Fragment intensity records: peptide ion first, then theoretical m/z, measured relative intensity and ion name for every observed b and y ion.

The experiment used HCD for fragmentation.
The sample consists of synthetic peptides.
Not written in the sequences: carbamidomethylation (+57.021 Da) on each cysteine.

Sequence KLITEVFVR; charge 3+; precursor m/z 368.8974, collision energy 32
175.119 74 y1
211.132 4 y3 2+
242.186 6 b2
274.187 47 y2
355.270 10 b3
421.256 100 y3
456.318 6 b4
520.324 24 y4
585.361 18 b5
649.367 3 y5
684.429 2 b6

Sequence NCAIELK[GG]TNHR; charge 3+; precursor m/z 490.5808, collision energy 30
175.119 19 y1
264.138 5 y4 2+
275.081 37 b2
312.178 12 y2
346.118 17 b3
385.207 16 y5 2+
426.221 18 y3
441.749 45 y6 2+
506.270 64 y7 2+
527.268 53 y4
562.812 88 y8 2+
598.331 100 y9 2+
678.346 30 y10 2+
769.406 29 y5
882.490 28 y6
1011.533 25 y7

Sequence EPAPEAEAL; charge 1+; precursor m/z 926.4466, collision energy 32
132.102 2 y1
203.139 5 y2
227.103 57 b2
298.140 100 b3
395.193 7 b4
403.219 3 y4
524.235 3 b5
595.272 8 b6
629.314 42 y6
700.351 3 y7
724.315 6 b7
795.352 4 b8
797.404 2 y8

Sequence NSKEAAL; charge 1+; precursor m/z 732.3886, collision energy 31
202.082 14 b2
330.177 43 b3
459.220 100 b4
530.257 81 b5
531.314 25 y5
601.294 74 b6

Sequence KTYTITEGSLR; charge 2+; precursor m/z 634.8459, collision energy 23
175.119 4 y1
230.150 20 b2
393.213 9 b3
432.257 16 y4
494.261 8 b4
520.275 3 y9 2+
561.299 11 y5
570.798 5 y10 2+
607.345 23 b5
662.347 59 y6
708.393 4 b6
775.431 31 y7
837.435 8 b7
876.479 43 y8
894.457 1 b8
1039.542 77 y9
1094.573 4 b10
1140.589 100 y10

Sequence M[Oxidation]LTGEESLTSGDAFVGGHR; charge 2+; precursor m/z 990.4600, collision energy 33
175.119 20 y1
261.127 60 b2
312.178 8 y2
362.174 21 b3
369.199 10 y3
419.196 3 b4
426.221 50 y4
525.289 23 y5
548.238 13 b5
672.358 19 y6
677.281 8 b6
743.395 52 y7
764.313 6 b7
858.422 11 y8
860.400 11 y17 2+
915.443 36 y9
1002.475 76 y10
1103.523 100 y11
1216.607 32 y12
1303.639 56 y13
1432.682 30 y14
1561.724 6 y15
1618.746 14 y16
1719.793 8 y17

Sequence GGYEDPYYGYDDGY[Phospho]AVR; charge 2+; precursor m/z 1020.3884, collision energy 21
175.119 8 y1
345.224 6 y3
407.156 5 b4
522.183 37 b5
645.276 7 y5
759.800 100 y12 2+
760.303 22 y6
782.299 30 b7
817.314 36 y13 2+
875.329 9 y7
945.362 62 b8
963.367 5 y15 2+
1002.384 19 b9
1038.393 9 y8
1095.414 92 y9
1165.447 17 b10
1258.478 32 y10
1280.474 6 b11
1518.594 62 y12
1633.621 8 y13

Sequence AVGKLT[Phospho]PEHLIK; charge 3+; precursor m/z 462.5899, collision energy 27
147.113 15 y1
171.113 22 b2
255.674 4 y4 2+
260.197 8 y2
368.721 11 y6 2+
373.281 3 y3
507.244 6 b9 2+
510.340 8 y4
515.770 2 y8 2+
563.786 3 b10 2+
579.818 2 y9 2+
608.328 100 y10 2+
639.382 2 y5
657.863 23 y11 2+
736.435 32 y6
917.449 3 y7
1030.533 4 y8

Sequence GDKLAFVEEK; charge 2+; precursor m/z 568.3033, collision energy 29
147.113 66 y1
276.155 87 y2
301.151 30 b3
405.198 32 y3
414.235 18 b4
430.729 3 b8 2+
485.272 21 b5
504.266 35 y4
632.340 34 b6
651.335 46 y5
722.372 65 y6
731.409 50 b7
835.456 42 y7
860.451 100 b8
989.494 57 b9

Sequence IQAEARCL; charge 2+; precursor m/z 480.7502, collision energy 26
132.102 2 y1
242.150 30 b2
292.133 2 y2
313.187 5 b3
415.203 13 b7 2+
424.208 5 y7 2+
448.234 3 y3
519.271 12 y4
648.313 15 y5
669.368 1 b6
719.350 100 y6
829.398 2 b7
847.409 7 y7

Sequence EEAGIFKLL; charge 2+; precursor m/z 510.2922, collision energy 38
132.102 55 y1
245.186 38 y2
259.092 80 b2
317.220 5 y5 2+
330.130 7 b3
373.281 100 y3
387.151 13 b4
500.235 7 b5
520.349 83 y4
633.433 8 y5
690.455 24 y6
761.492 14 y7
888.483 3 b8

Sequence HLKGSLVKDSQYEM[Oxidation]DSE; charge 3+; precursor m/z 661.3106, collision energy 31
148.060 100 y1
235.092 69 y2
251.150 64 b2
318.695 3 b6 2+
368.229 5 b7 2+
379.245 7 b3
432.277 13 b8 2+
436.267 2 b4
489.790 14 b9 2+
497.155 13 y4
523.299 4 b5
533.306 7 b10 2+
597.336 35 b11 2+
626.197 4 y5
636.383 10 b6
678.867 48 b12 2+
743.388 57 b13 2+
789.261 4 y6
816.906 26 b14 2+
863.546 3 b8
874.420 37 b15 2+
917.936 16 b16 2+
978.573 3 b9
1065.605 3 b10
1193.664 3 b11